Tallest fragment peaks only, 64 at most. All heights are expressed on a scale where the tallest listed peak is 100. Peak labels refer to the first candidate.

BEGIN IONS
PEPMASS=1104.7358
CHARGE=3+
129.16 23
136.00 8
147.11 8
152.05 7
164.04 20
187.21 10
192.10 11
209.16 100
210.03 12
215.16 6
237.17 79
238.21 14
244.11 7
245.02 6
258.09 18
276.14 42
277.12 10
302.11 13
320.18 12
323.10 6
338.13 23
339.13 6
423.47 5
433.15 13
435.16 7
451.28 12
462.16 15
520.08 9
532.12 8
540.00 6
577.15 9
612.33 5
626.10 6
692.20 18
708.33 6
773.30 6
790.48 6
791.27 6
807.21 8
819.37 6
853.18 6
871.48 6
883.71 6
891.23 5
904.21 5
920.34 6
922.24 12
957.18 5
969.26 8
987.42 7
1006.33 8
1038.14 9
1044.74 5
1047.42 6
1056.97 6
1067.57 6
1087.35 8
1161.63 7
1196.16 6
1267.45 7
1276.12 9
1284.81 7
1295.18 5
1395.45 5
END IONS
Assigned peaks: 147.11 (y1), 209.16 (a2), 237.17 (b2), 258.09 (y2-H2O), 276.14 (y2), 320.18 (b3-H2O), 338.13 (b3), 451.28 (b4), 462.16 (y4), 577.15 (y5), 692.20 (y6), 807.21 (y7), 904.21 (y8-H2O), 922.24 (y8), 1196.16 (b20++), 1267.45 (y11), 1395.45 (y12)
Sequence: HVTLPS(+79.97)S(+79.97)PRSNT(+79.97)PMGDKDDDDDDDADEK
Confidence: less likely, 35%
Competing matches: HVTLPSS(+79.97)PRS(+79.97)NT(+79.97)PMGDKDDDDDDDADEK - less likely, 30%; HVTLPS(+79.97)S(+79.97)PRS(+79.97)NTPMGDKDDDDDDDADEK - less likely, 15%; HVTLPS(+79.97)SPRS(+79.97)NT(+79.97)PMGDKDDDDDDDADEK - less likely, 10%
Localization is not certain.
Organism: Mus musculus
Observed mass: 3311.186 Da

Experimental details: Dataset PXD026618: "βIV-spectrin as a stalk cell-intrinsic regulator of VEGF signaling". The origin of the sample is Mus musculus. The sample: material: endothelial cells; extract: phosphopeptide enrichment, TiO2. The mass spectrometer used for acquisition was Orbitrap Fusion Lumos. Fragment tolerance: 0.5 m/z.